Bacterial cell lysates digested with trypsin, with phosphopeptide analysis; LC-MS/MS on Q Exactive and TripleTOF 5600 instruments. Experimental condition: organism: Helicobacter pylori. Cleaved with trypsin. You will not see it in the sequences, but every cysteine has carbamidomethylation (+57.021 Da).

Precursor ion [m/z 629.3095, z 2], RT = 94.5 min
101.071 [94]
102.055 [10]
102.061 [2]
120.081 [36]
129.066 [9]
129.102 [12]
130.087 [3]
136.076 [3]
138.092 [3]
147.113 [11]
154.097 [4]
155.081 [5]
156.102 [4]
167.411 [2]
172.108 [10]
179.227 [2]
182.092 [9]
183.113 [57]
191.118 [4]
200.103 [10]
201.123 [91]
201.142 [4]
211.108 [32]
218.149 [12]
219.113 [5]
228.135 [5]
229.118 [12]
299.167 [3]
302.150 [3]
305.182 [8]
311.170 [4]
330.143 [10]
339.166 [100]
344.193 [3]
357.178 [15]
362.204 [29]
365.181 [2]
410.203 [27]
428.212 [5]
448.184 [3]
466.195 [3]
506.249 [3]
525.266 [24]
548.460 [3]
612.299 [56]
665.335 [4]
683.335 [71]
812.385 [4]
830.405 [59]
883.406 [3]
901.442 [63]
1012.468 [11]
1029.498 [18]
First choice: EVQAFASYGSAK
Confidence: 99%
Other contenders: n/a
Chemical formula: C56H84N14O19
Theoretical neutral mass: 1256.6037 Da
Error: +0.6 ppm
Explained intensity: 86%
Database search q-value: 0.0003
Measured neutral mass: 1256.604 Da
Labelled peaks: b3-H2O+ at 339.166, Imm-Q at 101.071, a2+ at 201.123, y7+ at 683.335, y9+ at 901.442, y8+ at 830.405, y6+ at 612.299, Imm-F at 120.081, b2-H2O+ at 211.108, y4+ at 362.204, b4-H2O+ at 410.203, y5+ at 525.266, y10+ at 1029.498, b3+ at 357.178, y1-H2O+ at 129.102, b2+ at 229.118, y2+ at 218.149, y10-NH3+ at 1012.468, y1+ at 147.113, a1+ at 102.055, internal QA at 200.103, internal QA-CO at 172.108, y3+ at 305.182, internal VQ at 228.135, internal AF at 219.113, b4+ at 428.212, internal AF-CO at 191.118, Imm-Y at 136.076, y4-H2O+ at 344.193, y1-NH3+ at 130.087, y10-H2O++ at 506.249